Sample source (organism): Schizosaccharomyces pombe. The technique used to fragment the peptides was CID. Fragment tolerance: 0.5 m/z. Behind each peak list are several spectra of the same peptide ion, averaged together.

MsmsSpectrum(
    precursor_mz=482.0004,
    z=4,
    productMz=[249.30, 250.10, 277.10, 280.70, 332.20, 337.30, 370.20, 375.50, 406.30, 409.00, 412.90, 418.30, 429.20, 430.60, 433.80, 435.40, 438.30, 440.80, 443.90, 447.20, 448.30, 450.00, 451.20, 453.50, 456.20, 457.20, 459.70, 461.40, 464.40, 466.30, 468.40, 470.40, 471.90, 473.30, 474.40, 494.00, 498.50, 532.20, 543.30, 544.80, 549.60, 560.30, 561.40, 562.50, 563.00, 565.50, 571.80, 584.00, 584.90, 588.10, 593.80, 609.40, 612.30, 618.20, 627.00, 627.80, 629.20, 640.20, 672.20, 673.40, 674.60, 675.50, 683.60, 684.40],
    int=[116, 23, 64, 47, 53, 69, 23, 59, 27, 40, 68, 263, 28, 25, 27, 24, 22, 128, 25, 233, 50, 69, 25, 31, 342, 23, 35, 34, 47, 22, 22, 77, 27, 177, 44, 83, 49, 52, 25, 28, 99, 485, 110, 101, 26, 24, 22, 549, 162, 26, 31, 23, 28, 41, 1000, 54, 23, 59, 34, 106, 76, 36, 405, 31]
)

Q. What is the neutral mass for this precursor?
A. The m/z less the proton mass (1.00728), all multiplied by 4, is 1923.972 Da.

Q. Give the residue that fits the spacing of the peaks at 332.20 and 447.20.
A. The spacing comes out at 115.00. That corresponds to aspartate (D), residue mass 115.03.

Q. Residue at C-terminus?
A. Lysine, K.

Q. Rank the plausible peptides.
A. TGKPM[Oxidation]HVVEQELLDGQK
Estimated confidence: 99%

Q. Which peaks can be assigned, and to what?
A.
mz,ion
332.20,y3
447.20,y4
560.30,y5
673.40,y6
627.00,b11++
418.30,b11+++
683.60,b12++
456.20,b12+++
448.30,y4 13C
561.40,y5 13C

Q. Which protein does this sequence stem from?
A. Glycerol-3-phosphate dehydrogenase [NAD(+)] 2 (gpd2, Q09845), residues 311 to 327.

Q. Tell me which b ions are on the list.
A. b11 and b12.

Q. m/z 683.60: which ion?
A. The m/z 683.60 peak is b12++, meaning the first 12 residues (TGKPMHVVEQEL), charge 2+.